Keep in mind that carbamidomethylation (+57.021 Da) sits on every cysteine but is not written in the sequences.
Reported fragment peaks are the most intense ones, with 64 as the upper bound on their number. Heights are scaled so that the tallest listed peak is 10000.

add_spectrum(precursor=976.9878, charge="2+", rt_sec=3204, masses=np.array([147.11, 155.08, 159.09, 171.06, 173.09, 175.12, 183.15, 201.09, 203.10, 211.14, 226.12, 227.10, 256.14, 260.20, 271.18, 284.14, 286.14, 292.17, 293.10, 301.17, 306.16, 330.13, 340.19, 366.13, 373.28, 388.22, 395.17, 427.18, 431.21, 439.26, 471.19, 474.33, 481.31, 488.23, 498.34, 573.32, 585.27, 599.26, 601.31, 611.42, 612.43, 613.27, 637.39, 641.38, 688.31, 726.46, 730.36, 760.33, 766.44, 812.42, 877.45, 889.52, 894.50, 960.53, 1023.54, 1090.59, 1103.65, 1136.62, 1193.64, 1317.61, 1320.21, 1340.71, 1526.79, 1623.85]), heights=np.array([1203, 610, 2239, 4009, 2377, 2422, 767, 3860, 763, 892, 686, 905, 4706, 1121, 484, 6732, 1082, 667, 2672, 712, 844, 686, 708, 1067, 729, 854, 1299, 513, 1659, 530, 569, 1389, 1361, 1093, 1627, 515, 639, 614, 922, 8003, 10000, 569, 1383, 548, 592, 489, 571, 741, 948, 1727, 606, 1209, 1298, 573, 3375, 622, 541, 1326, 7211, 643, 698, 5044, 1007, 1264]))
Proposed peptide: AEEPWFGIEQEYTLLK
Posterior probability: 0.99
Theoretical neutral mass: 1951.9567 Da | Share of listed intensity explained: 41% | Bond coverage: 14 of 15 | Residues the ladder does not order: A1-E2
Marked peaks: y(1) at 147.11, Imm-W at 159.09, a(2) at 173.09, b(2) at 201.09, y(2) at 260.20, b(3) at 330.13, y(3) at 373.28, b(4) at 427.18, int(PWF) at 431.21, y(4) at 474.33, int(PWFG) at 488.23, a(5) at 585.27, b(5) at 613.27, y(5) at 637.39, int(PWFGIE) at 730.36, b(6) at 760.33, y(6) at 766.44, y(13) 2+ at 812.42, y(7) at 894.50, y(8) at 1023.54, y(9) at 1136.62, y(10) at 1193.64, y(11) at 1340.71, y(12) at 1526.79, y(13) at 1623.85

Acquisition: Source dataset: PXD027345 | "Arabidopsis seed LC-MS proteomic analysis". The sample analysed here came from Arabidopsis thaliana. Experimental condition: strain: Columbia-0; material: germinating seeds; genotype: wild type; extract: total protein, chloroform/methanol precipitation, tryptic digest. Protease: trypsin. How were the spectra acquired? On Q Exactive HF, using HCD.